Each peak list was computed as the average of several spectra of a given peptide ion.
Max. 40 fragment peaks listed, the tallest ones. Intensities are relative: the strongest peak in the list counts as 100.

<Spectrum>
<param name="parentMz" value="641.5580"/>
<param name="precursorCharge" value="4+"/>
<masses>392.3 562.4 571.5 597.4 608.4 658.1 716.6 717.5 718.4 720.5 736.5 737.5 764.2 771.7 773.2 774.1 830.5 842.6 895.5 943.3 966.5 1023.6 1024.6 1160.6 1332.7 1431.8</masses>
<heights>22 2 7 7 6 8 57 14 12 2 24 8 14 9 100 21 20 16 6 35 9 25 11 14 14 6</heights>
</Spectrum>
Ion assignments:
736.5,y6
966.5,y8 +MV
1023.6,y9 +G
1160.6,y10 +H
1332.7,y12 +GD
1431.8,y13 +V
716.6,y13++
773.2,y14++ +L
658.1,y12-H2O++
764.2,y14-H2O++
562.4,b5-H2O
830.5,y22-H2O+++ or y22-NH3+++
943.3,y17++ or b18++
737.5,y6 13C
1024.6,y9 13C
Matches:
1. GMFEDVNIILVGDHGMVGTC(+57.02)DRK (probable, 90%)
Mods: carbamidomethylation on C20 | Formula: C108H175N31O35S3 | Theoretical neutral mass: 2562.2029 Da | Matched intensity: 74% | Backbone bonds with an ion: 7 of 22 | Order not fixed by the main ion series: G1-I9, G12-D13, M16-V17, G18-K23

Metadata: The sample originates from Zea mays. Precursors were fragmented using HCD. The fragment scans are low resolution (about ±0.5 m/z).